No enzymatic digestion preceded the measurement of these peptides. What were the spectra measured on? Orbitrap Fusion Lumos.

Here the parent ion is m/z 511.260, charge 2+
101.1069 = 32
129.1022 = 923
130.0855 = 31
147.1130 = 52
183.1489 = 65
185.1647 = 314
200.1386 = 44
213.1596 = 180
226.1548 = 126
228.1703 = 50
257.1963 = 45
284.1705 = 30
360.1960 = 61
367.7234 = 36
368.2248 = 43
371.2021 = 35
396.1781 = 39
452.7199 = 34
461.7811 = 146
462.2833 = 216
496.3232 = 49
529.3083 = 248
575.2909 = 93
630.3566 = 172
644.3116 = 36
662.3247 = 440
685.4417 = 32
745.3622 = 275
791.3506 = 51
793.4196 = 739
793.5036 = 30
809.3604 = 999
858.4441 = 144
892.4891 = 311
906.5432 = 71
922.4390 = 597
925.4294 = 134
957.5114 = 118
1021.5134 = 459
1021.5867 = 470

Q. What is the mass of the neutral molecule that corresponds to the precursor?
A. Taking the proton mass 1.00728 off the m/z and then multiplying by 2 gives 1020.505 Da.

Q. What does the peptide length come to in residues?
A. Length: 9 residues.

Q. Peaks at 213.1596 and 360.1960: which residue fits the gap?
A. The observed gap, 147.0364, agrees with the residue mass of methionine (M) with oxidation, 147.0354.

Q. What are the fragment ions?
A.
| m/z | ion |
|---|---|
| 101.1069 | immonium K |
| 129.1022 | y1-H2O |
| 130.0855 | y1-NH3 |
| 147.1130 | y1 |
| 185.1647 | a2 |
| 213.1596 | b2 |
| 284.1705 | y2 |
| 360.1960 | b3 |
| 371.2021 | y3 |
| 396.1781 | y7-H2O++ |
| 452.7199 | y8-H2O++ |
| 575.2909 | y5 |
| 644.3116 | y6-H2O |
| 662.3247 | y6 |
| 745.3622 | y7-CH4SO |
| 791.3506 | y7-H2O |
| 809.3604 | y7 |
| 858.4441 | y8-CH4SO |
| 922.4390 | y8 |
| 1021.5134 | precursor |

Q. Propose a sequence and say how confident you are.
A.
- VLM[Oxidation]SGFSHK	firm

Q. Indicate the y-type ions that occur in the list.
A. y1, y2, y3, y5, y6, y7 and y8.